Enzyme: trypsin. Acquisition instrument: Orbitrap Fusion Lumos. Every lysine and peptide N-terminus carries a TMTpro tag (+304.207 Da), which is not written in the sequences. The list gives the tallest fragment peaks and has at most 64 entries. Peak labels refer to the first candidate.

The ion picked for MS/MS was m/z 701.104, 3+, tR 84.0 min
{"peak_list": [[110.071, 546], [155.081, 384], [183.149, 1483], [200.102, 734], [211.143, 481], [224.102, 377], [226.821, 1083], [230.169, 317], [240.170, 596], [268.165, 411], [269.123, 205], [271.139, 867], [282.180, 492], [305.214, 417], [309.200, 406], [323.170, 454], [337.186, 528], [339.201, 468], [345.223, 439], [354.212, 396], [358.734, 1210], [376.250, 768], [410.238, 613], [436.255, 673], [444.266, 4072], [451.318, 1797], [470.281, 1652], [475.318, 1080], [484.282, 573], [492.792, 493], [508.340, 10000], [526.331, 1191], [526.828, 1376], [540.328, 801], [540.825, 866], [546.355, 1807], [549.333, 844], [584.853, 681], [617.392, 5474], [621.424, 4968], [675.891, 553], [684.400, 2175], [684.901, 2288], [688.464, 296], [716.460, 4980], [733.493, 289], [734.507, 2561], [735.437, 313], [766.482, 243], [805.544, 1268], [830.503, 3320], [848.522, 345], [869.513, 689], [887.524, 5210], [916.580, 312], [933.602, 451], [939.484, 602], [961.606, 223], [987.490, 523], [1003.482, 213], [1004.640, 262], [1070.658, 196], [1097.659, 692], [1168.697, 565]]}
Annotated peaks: 451.318 is y1; 508.340 is y2; 621.424 is y3; 734.507 is y4; 805.544 is y5; 933.602 is y6; 1004.640 is y7; 376.250 is b1; 475.318 is b2; 546.355 is b3; 617.392 is b4; 716.460 is b5; 830.503 is b6; 887.524 is b7; 1097.659 is b9; 1168.697 is b10; 916.580 is y6-NH3; 869.513 is b7-H2O; 688.464 is a5; 155.081 is int(GP); 183.149 is int(PI-CO); 200.102 is int(AQ); 211.143 is int(PI); 268.165 is int(GPI); 269.123 is int(NGP); 271.139 is int(VNG); 282.180 is int(PIA); 339.201 is int(GPIA); 410.238 is int(PIAQ); 305.214 is tag ion
Peptide: AVAAVNGPIAQALIGK
How sure: tentative
Other contenders: AVAAVNGPIAQAILGK [tentative]
The sequence fits with Ile and with Leu.
Probably co-isolated: MVVTLIHPIAM(ox)DDGLR (3+), giving 345.223 is y3; 735.437 is b4; 848.522 is b5; 961.606 is b6; 1003.482 is y9